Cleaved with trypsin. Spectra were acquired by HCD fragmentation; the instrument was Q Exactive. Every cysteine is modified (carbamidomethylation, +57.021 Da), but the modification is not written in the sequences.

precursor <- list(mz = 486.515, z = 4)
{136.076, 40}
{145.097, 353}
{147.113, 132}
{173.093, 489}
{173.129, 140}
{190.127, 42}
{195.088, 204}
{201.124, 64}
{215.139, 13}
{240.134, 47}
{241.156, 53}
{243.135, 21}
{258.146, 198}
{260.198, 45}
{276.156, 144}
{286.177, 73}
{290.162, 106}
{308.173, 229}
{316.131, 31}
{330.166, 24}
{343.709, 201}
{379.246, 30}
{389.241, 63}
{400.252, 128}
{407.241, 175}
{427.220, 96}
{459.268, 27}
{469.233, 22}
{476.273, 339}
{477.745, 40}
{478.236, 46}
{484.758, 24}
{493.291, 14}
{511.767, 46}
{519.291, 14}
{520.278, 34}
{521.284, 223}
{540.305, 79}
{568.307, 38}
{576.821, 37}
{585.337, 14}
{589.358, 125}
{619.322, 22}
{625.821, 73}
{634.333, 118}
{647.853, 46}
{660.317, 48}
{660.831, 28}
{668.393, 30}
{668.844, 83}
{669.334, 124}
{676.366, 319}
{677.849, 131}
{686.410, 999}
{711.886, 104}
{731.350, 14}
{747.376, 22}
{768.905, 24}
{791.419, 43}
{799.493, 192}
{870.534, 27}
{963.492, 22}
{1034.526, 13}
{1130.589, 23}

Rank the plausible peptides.
HGLVNAGYRAIDSLSIEK (99%)

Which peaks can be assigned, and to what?
136.076: imm Y, 147.113: y1, 173.129: internal SL-CO, 195.088: b2, 201.124: internal SL, 215.139: internal IE-CO, 243.135: internal IE, 258.146: y2-H2O, 276.156: y2, 286.177: y5-H2O++, 290.162: b3-H2O, 308.173: b3, 330.166: internal SIE, 379.246: a4, 389.241: y3, 407.241: b4, 476.273: y4, 484.758: b9++, 493.291: a5, 511.767: b10-NH3++, 520.278: b10++, 521.284: b5, 568.307: b11-NH3++, 576.821: b11++, 589.358: y5, 625.821: b12-NH3++, 634.333: b12++, 647.853: y11++, 668.844: b13-H2O++, 669.334: b13-NH3++, 676.366: y12++, 677.849: b13++, 711.886: y13++, 768.905: y14++, 791.419: y7

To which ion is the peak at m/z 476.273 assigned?
The peak at m/z 476.273 belongs to y4, i.e. the last 4 residues (SIEK), charge 1+.

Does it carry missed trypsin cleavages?
1 left uncut: after R9.

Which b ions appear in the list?
b2, b3, b4, b5, b9, b10, b11, b12 and b13.